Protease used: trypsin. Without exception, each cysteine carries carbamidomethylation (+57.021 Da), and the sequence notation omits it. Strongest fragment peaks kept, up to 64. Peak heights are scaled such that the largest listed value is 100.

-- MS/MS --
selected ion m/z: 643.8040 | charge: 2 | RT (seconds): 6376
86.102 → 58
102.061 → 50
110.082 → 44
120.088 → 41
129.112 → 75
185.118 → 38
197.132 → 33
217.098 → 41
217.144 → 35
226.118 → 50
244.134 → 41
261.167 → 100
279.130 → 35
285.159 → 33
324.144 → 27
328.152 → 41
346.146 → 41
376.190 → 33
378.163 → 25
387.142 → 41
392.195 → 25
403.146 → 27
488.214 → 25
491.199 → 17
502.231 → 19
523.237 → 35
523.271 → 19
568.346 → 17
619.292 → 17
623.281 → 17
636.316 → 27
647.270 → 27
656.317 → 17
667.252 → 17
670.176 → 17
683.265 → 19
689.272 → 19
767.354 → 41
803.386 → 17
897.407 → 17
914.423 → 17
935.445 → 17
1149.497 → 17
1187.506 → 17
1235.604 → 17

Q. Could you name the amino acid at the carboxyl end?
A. K (lysine).

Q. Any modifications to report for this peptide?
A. No reportable modification.

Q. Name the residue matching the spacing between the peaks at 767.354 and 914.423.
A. That is a gap of 147.069, so it matches phenylalanine (F) (residue mass 147.068).

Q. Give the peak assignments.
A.
* 392.195 = internal FML
* 523.237 = y4
* 619.292 = y5-NH3
* 636.316 = y5
* 767.354 = y6
* 897.407 = y7-NH3
* 914.423 = y7
* 1187.506 = y10

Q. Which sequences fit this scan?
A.
#1 VGSEFMLFDNK [secure]

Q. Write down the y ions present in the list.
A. y4, y5, y6, y7 and y10.

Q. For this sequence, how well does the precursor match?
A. Error in ppm: -6.1 (calculated m/z 643.8079).

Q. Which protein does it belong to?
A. dCTP deaminase (dcd, O25136, Helicobacter pylori), residues 45 to 55.